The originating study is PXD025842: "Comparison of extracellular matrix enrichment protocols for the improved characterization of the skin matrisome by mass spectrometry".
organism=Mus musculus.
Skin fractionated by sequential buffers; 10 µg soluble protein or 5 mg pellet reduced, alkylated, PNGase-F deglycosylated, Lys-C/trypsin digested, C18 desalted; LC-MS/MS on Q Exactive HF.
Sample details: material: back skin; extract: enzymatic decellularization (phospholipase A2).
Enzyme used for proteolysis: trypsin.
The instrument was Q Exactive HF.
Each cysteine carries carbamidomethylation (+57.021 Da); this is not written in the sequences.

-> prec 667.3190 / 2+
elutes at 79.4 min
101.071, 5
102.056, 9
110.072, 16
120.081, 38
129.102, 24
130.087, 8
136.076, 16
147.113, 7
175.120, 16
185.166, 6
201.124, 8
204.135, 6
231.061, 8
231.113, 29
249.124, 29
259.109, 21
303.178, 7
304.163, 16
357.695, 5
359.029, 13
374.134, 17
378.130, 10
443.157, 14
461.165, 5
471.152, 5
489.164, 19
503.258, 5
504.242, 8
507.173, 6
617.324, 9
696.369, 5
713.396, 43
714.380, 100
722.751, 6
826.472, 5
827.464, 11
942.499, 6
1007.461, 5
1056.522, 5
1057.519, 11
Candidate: EFDDLPLAEQ[Deamidated]R
Confidence: 95%
Modified residues: deamidation on Q10; Formula: C58H88N14O22; Theoretical neutral mass: 1332.6198 Da; Precursor mass error: +2.8 ppm; Matched intensity: 59%; Cleavages seen: 8 of 10; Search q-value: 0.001; From protein: Sarcoplasmic/endoplasmic reticulum calcium ATPase 1 (Atp2a1, Q8R429); Taxon: Mus musculus; Neutral mass: 1332.623 Da
Peak labels:
* 175.120 = y1
* 304.163 = y2
* 504.242 = y4
* 617.324 = y5
* 714.380 = y6
* 357.695 = y6++
* 827.464 = y7
* 942.499 = y8
* 1057.519 = y9
* 507.173 = b4
* 696.369 = y6-H2O
* 259.109 = b2-H2O
* 374.134 = b3-H2O
* 489.164 = b4-H2O
* 102.056 = a1
* 249.124 = a2
* 231.061 = internal DD
* 378.130 = internal FDD
* 120.081 = imm. F